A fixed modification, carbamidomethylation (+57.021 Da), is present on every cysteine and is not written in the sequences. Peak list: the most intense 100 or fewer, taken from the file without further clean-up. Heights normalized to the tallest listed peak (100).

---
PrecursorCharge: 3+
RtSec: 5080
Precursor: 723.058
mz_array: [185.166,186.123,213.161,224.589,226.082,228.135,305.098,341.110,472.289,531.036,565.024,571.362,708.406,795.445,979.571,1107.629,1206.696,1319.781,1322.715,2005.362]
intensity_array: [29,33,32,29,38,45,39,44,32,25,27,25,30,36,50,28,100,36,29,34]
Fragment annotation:
472.289  y4
571.362  y5
795.445  y7
979.571  y9
1107.629  y10
1206.696  y11
1319.781  y12
228.135  y4-NH3^2+
226.082  b2-H2O
341.110  b3-H2O
185.166  internal VI-CO
213.161  internal VI
First choice: ENDYLNVIVQALSHVSPLR
ID confidence: 90%
Alternative assignments: none
Mods: none
Calculated monoisotopic mass: 2166.1433 Da
Share of listed intensity explained: 67%
Backbone bonds with an ion: 7 of 18
Observed mass: 2166.152 Da
Order not fixed by the main ion series: E1-V7, A11-L12, S13-H14, S16-R19

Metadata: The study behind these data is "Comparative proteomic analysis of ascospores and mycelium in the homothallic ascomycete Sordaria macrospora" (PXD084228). The sample was sourced from Sordaria macrospora. The sample: genotype: wild type; medium: SWG medium. Cleaved with trypsin. Acquisition: HCD on Q Exactive HF.